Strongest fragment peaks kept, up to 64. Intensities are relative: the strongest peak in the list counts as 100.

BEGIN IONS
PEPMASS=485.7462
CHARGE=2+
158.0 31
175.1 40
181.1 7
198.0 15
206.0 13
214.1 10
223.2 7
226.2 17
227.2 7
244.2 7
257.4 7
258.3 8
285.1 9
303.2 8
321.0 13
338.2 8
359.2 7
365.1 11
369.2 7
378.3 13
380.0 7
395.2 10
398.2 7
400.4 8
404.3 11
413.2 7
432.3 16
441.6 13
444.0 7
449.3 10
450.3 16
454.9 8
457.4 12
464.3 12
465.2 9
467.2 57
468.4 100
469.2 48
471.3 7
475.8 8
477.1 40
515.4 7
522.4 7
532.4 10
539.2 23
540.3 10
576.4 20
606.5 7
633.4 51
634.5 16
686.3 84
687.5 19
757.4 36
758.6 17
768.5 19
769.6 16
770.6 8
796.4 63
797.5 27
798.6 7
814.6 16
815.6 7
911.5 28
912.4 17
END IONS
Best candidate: [Carbamidomethyl]-RAFGSGYR, probability 90%
Molecular formula: C42H63N15O12 | Monoisotopic mass: 969.4781 Da | Error: -0.2 ppm | Cleavages seen: 6 of 7 | Protein: Eukaryotic translation initiation factor 4B (Eif4b, Q8BGD9) | Species: Mus musculus
Annotated peaks: [(175.1, "y1"), (338.2, "y2"), (395.2, "y3"), (539.2, "y5"), (686.3, "y6"), (757.4, "y7"), (214.1, "b1"), (285.1, "b2"), (432.3, "b3"), (576.4, "b5"), (633.4, "b6"), (796.4, "b7"), (464.3, "y4-H2O"), (522.4, "y5-NH3"), (471.3, "b4-H2O"), (404.3, "a3"), (477.1, "precursor-H2O 2+"), (540.3, "y5 iso1"), (634.5, "b6 iso1"), (687.5, "y6 iso1"), (758.6, "y7 iso1"), (797.5, "b7 iso1")]

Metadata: Sample organism: Mus musculus. Conditions of this sample: strain: Neuro2A; material: anti-FLAG immunoprecipitate from whole cell extract; extract: anti-FLAG affinity purification, SDS-PAGE. Enzyme used for proteolysis: trypsin. Which instrument? LTQ Orbitrap. Fragments were measured at unit resolution, so match them within 0.5 m/z.